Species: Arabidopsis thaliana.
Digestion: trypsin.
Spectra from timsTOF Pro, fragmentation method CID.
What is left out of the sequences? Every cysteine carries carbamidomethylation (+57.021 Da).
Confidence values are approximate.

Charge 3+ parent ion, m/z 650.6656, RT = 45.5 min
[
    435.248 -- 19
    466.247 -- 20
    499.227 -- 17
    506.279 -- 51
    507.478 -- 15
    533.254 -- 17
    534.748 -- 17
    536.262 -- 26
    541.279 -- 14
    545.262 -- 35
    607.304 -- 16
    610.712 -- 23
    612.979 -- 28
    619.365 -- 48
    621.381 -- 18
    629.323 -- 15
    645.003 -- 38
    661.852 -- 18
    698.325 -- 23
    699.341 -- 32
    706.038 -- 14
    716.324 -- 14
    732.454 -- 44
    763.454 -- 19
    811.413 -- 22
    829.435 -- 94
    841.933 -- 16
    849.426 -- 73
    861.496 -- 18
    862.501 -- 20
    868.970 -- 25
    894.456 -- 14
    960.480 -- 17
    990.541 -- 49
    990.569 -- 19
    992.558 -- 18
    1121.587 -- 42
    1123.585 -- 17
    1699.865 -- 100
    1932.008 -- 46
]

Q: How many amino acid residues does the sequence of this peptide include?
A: It has 16 residues.

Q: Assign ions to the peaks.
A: 1699.865 y(14) | 829.435 b(7) | 506.279 y(4) | 990.541 y(8) | 619.365 y(5) | 732.454 y(6) | 1121.587 y(9) | 645.003 p-NH3^3 | 545.262 b(9)^2 | 612.979 y(15)^3 | 536.262 b(9)-H2O^2 | 698.325 b(6)-H2O | 811.413 b(7)-H2O | 466.247 b(4) | 435.248 y(3) | 861.496 y(7) | 960.480 b(8) | 841.933 y(14)-NH3^2 | 629.323 b(5)

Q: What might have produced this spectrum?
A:
  LHTNYSLMEELIACKK (0.99)